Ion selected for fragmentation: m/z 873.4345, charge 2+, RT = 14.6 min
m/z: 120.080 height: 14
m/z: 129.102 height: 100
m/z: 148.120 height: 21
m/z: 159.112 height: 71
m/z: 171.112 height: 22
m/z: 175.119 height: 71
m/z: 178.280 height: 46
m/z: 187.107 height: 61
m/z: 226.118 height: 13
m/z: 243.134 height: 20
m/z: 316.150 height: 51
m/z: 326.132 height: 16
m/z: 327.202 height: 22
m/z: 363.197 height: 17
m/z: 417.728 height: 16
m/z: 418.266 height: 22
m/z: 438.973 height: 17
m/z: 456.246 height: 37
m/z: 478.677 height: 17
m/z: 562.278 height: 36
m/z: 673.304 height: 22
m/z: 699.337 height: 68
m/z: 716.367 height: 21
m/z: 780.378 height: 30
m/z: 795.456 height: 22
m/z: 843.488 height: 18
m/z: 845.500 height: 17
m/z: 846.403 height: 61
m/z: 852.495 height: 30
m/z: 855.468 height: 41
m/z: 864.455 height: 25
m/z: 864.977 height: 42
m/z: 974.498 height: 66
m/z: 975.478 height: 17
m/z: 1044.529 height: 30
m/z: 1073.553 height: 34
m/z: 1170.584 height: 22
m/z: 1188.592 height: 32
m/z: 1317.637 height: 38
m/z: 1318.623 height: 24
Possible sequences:
1) SVELEDVKFHQC(+57.02)VR (prob. 99%)
Mods: carbamidomethylation on C12
Molecular formula: C75H120N22O24S
Calculated mass: 1744.8567 Da
Mass error: -1.3 ppm
Intensity explained: 49%
Neutral mass: 1744.854 Da
Residues the ladder does not order: S1-V2, Q11-V13
Ions assigned: 175.12 [y1]; 562.28 [y4]; 699.34 [y5]; 846.40 [y6]; 974.50 [y7]; 1188.59 [y9]; 1317.64 [y10]; 780.38 [y12 2+]; 187.11 [b2]; 316.15 [b3]; 673.30 [b6]; 1170.58 [y9-H2O]; 159.11 [a2]; 243.13 [internal-EL]; 120.08 [imm F]

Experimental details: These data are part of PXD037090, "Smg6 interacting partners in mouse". The biological material was derived from Mus musculus. Sample details: material: chromatoid body from testis; genotype: control (Smg6 floxed, Ngn3-Cre negative); extract: DDX4 immunoprecipitation (chromatoid body isolation). Proteins were cut into peptides with trypsin. Fragment spectra were generated by HCD and measured on LTQ Orbitrap Elite.